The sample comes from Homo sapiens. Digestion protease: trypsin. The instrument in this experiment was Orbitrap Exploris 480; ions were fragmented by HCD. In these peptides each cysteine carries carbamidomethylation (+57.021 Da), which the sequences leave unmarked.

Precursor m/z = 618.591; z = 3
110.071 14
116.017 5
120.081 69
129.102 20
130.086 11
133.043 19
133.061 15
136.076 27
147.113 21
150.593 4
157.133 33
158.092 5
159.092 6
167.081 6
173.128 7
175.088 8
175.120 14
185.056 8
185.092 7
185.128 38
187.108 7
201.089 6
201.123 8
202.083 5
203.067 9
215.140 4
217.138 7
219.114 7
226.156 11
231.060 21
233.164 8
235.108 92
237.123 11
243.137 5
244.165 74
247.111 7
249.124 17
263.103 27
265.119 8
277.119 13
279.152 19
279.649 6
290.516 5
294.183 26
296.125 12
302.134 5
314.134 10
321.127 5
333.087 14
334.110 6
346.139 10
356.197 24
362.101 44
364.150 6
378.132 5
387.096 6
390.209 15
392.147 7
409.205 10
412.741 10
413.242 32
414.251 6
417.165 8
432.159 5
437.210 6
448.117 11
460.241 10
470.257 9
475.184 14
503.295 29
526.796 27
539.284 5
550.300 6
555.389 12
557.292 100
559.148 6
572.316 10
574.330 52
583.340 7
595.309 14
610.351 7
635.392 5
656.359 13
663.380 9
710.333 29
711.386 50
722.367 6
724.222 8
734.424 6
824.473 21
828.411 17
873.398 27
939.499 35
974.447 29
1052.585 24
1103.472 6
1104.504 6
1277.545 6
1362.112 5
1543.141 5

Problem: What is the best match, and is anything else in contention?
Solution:
1. DDMIFEDCGDVPSEPK (confident, 99%)

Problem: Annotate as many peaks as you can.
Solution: 557.292: y5, 244.165: y2, 120.081: imm F, 362.101: b3, 231.060: b2, 147.113: y1, 129.102: y1-H2O, 133.043: imm C(cam), 279.152: y5++, 828.411: y8, 475.184: b4, 333.087: internal DCG, 656.359: y6, 296.125: internal PSE-H2O, 226.156: y2-H2O, 130.086: y1-NH3, 460.241: y4, 314.134: internal PSE, 203.067: a2, 392.147: internal FED, 187.108: y3++, 334.110: a3, 1103.472: y10, 539.284: y5-H2O
Further peaks fit a co-eluting peptide: DFTYDSVDFK [z=2] - 263.103: b2, 294.183: y2, 364.150: b3, 409.205: y3, 595.309: y5, 710.333: y6, 873.398: y7, 974.447: y8